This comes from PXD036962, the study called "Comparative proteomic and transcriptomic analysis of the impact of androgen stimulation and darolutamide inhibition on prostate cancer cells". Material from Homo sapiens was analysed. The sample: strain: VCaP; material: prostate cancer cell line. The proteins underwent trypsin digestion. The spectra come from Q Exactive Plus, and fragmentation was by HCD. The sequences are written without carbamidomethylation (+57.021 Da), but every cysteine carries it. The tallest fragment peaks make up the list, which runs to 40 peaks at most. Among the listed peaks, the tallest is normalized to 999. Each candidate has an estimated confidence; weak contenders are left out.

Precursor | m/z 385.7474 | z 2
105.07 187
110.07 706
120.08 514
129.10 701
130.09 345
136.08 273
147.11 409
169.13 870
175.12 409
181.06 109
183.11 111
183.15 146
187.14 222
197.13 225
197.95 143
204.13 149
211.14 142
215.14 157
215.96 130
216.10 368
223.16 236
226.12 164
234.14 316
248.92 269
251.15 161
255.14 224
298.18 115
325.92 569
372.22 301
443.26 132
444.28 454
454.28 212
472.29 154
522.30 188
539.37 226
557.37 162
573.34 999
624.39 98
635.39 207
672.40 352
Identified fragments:
129.10: y1-H2O
130.09: y1-NH3
147.11: y1
204.13: y2
454.28: b4
624.39: b6
Leading candidate: RLPSLGK
Reliability: 0.90
Modified residues: none
Elemental formula: C34H63N11O9
Calculated mass: 769.4810 Da
Precursor error: -1.0 ppm
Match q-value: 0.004
Protein: Terminal uridylyltransferase 4 (TUT4, Q5TAX3)
Residues: 1174-1180
Species: Homo sapiens
Residues the ladder does not order: R1-S4